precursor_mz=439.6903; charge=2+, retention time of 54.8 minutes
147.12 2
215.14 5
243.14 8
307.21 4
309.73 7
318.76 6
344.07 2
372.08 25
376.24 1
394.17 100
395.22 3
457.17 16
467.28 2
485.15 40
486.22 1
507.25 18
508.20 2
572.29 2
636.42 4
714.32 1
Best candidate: C(pyrocam)VEISC(cam)K
Estimated probability: 75%
Alternatives: none found
Identified fragments: y1 (147.12), y2 (307.21), y3 (394.17), y4 (507.25), y5 (636.42), y5²⁺ (318.76), b2 (243.14), b3 (372.08), b4 (485.15), b5 (572.29), y5-H2O²⁺ (309.73), b4-H2O (467.28), b6-H2O (714.32), a2 (215.14), a3 (344.07), a4 (457.17), y3 M+1 (395.22), b4 M+1 (486.22), y4 M+1 (508.20)

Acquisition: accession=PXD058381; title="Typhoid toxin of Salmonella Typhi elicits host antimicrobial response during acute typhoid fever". Organism of origin: Homo sapiens. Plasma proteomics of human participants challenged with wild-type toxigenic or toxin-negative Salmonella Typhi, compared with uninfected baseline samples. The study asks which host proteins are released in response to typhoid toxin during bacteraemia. Digestion of the proteins employed trypsin. Fragmentation: CID; instrument: LTQ Orbitrap Elite. Low-resolution MS/MS; allow 0.5 m/z on fragment masses.